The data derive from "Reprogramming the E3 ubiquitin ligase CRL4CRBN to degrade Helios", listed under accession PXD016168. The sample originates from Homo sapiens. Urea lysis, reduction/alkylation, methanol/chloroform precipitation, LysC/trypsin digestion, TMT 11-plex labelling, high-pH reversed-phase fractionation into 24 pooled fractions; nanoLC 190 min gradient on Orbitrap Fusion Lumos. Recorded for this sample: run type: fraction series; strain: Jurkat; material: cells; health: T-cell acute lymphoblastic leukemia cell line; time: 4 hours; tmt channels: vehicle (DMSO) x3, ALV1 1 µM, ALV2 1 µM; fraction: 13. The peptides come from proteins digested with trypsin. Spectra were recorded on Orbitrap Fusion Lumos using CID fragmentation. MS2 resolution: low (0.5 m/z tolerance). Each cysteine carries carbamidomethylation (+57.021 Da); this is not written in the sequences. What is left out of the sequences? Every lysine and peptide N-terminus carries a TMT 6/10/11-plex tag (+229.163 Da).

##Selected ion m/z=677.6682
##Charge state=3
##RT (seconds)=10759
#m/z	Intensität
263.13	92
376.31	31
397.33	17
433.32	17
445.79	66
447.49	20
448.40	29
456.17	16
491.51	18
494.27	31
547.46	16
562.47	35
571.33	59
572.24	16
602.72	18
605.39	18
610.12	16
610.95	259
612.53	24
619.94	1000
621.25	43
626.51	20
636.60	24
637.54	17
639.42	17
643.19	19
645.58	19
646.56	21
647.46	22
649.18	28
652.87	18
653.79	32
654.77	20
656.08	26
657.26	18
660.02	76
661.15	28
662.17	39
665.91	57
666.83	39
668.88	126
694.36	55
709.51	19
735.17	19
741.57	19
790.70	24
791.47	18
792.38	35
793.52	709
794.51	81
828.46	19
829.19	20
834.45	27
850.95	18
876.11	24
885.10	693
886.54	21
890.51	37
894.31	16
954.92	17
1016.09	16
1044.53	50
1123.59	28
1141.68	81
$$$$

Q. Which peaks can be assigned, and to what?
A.
y2 +PM(+15.99): 263.13
y9: 1044.53
y11^2 +PP: 619.94
y12^2 +V: 668.88
b3 +YWD: 694.36
b4 +V: 793.52
b12^2: 834.45
b13^2 +T: 885.10
y11-H2O^2: 610.95
b13-H2O^2: 876.11
b8 or y10: 1141.68
b4+i: 794.51

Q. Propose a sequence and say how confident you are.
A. YWDVPPPGFEHITPM(+15.99) (confidence 99%)